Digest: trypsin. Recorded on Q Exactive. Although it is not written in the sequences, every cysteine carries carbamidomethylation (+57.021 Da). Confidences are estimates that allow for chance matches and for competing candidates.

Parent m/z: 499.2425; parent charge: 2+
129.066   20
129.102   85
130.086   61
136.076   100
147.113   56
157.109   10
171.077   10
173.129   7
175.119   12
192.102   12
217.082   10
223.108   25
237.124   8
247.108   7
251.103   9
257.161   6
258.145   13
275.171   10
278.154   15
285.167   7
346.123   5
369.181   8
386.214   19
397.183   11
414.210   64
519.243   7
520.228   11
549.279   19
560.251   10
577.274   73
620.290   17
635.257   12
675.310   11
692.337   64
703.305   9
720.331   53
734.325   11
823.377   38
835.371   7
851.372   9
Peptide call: RQEYE[Methyl]MK (0.90)
Modified residues: methylation on E5; Molecular formula: C42H68N12O14S; Calculated mass: 996.4699 Da; Explained intensity: 74%; Backbone bonds with an ion: 5 of 6
Peak identities: 147.113 [y1]; 278.154 [y2]; 285.167 [b2]; 414.210 [b3]; 577.274 [b4]; 720.331 [b5]; 851.372 [b6]; 129.102 [y1-H2O]; 130.086 [y1-NH3]; 397.183 [b3-NH3]; 560.251 [b4-NH3]; 703.305 [b5-NH3]; 386.214 [a3]; 549.279 [a4]; 692.337 [a5]; 823.377 [a6]; 136.076 [Y immonium]